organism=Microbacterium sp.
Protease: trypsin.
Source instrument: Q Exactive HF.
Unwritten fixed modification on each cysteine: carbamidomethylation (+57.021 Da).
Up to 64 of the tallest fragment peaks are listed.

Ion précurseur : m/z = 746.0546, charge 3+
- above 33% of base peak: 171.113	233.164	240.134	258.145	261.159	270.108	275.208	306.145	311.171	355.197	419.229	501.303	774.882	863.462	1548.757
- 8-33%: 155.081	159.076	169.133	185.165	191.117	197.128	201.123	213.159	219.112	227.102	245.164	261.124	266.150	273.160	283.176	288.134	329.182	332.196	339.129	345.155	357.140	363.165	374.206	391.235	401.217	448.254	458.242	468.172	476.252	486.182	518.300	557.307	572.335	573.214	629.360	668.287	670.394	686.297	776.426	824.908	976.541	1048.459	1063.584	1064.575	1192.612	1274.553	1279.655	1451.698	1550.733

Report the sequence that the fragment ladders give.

For precursor m/z 746.0546 and charge 3+: neutral mass 2235.142 Da.

y series read C-terminus first; origin at water plus a proton (19.018):
y2 275.208: +256.190 = tentatively K + K
y4 501.303: +226.095 = a gap that fits E + P (order open)
y5 572.335: +71.032 = A
y6 629.360: +57.025 = G
y7 776.426: +147.066 = F
y8 863.462: +87.036 = S
y9 976.541: +113.079 = L/I
y10 1063.584: +87.043 = S
y11 1192.612: +129.028 = E
y12 1279.655: +87.043 = S
y14 1451.698: +172.043 = a gap that fits D + G (order open)
y15 1548.757: +97.059 = P
What remains between the final y ion and the whole peptide (MH+)? 687.39 = unidentified residues

b ions: N-terminus first, starting mass one proton (1.007):
b2 171.113: +170.106 = a gap that fits A + V, or G + L/I (order open)
b3 258.145: +87.032 = S
b4 329.182: +71.037 = A
b5 476.252: +147.070 = F

b 476.252 plus y 1548.757 differs from the neutral mass plus two protons by 212.15 = a gap that fits L/I + V (order open)

These steps get as far as [170.106]SAF[212.15]P[172.043]SESLSFGA[226.095][256.190], leaving the gaps open. Each L may be isoleucine.

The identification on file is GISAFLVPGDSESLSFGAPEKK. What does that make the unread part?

GI accounts for the 170.106 gap (calc. 170.106).
LV accounts for the 212.15 gap (calc. 212.152).
GD accounts for the 172.043 gap (calc. 172.048).
PE accounts for the 226.095 gap (calc. 226.095).
KK accounts for the 256.190 gap (calc. 256.190).
Whole peptide: calculated 2235.142 Da, measured 2235.142.

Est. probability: 99%
Explained peaks: y2 (275.21); y4 (501.30); y5 (572.34); y6 (629.36); y7 (776.43); y8 (863.46); y9 (976.54); y10 (1063.58); y11 (1192.61); y12 (1279.66); y14 (1451.70); y15 (1548.76); y15^2 (774.88); b2 (171.11); b3 (258.15); b4 (329.18); b5 (476.25); b3-H2O (240.13); b4-H2O (311.17); b5-H2O (458.24); b7-H2O (670.39); a5 (448.25); internal PG (155.08); internal SA (159.08); internal VP-CO (169.13); internal LV-CO (185.17); internal AF-CO (191.12); internal VP (197.13); internal IS (201.12); internal LV (213.16); internal AF (219.11); internal PE (227.10); internal FL-CO (233.16); internal FL (261.16); internal PGD (270.11); internal SAF-H2O (288.13); internal SAF (306.15); internal AFL (332.20); internal PEK (355.20); internal PGDS (357.14); internal SFGA (363.17); internal ISAF (419.23); internal PGDSE (486.18); internal PGDSES (573.21)